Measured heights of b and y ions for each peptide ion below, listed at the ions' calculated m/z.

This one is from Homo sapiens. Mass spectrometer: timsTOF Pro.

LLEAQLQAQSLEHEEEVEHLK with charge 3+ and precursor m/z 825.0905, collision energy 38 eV
313.187 <47%> (y(5)++)
356.218 <100%> (b(3))
427.255 <34%> (b(4))
442.230 <48%> (y(7)++)
526.298 <37%> (y(4))
555.314 <36%> (b(5))
575.280 <53%> (y(9)++)
639.802 <49%> (y(10)++)
668.398 <49%> (b(6))
696.344 <70%> (y(11)++)
739.860 <56%> (y(12)++)
754.409 <29%> (y(6))
796.456 <22%> (b(7))
803.889 <48%> (y(13)++)
839.408 <54%> (y(14)++)
883.452 <37%> (y(7))
903.437 <92%> (y(15)++)
959.979 <63%> (y(16)++)
1012.495 <7%> (y(8))
1024.008 <51%> (y(17)++)
1059.527 <43%> (y(18)++)
1082.584 <33%> (b(10))
1107.537 <16%> (b(19)++)
1124.048 <60%> (y(19)++)
1149.553 <25%> (y(9))
1278.596 <53%> (y(10))

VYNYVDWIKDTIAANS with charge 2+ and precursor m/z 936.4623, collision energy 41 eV
220.093 <54%> (y(2))
263.139 <54%> (b(2))
362.167 <100%> (y(4))
377.182 <63%> (b(3))
540.245 <44%> (b(4))
639.314 <41%> (b(5))
691.326 <41%> (y(7))
754.341 <15%> (b(6))
819.421 <92%> (y(8))
932.505 <54%> (y(9))
940.420 <46%> (b(7))
1053.504 <45%> (b(8))
1118.584 <27%> (y(10))
1233.611 <25%> (y(11))
1332.679 <31%> (y(12))
1397.674 <34%> (b(11))
1495.743 <47%> (y(13))
1510.758 <41%> (b(12))

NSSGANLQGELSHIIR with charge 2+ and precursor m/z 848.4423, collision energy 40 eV
346.136 <100%> (b(4))
401.287 <63%> (y(3))
538.346 <61%> (y(4))
625.378 <50%> (y(5))
644.300 <52%> (b(7))
738.462 <44%> (y(6))
772.358 <35%> (b(8))
924.526 <43%> (y(8))
958.422 <39%> (b(10))
1052.585 <37%> (y(9))
1071.506 <32%> (b(11))
1165.669 <27%> (y(10))
1279.712 <40%> (y(11))
1350.749 <39%> (y(12))
1494.802 <54%> (y(14))

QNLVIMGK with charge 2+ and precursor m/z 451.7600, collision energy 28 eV
204.134 <56%> (y(2))
335.175 <100%> (y(3))
448.259 <67%> (y(4))
547.327 <43%> (y(5))
660.411 <90%> (y(6))
774.454 <46%> (y(7))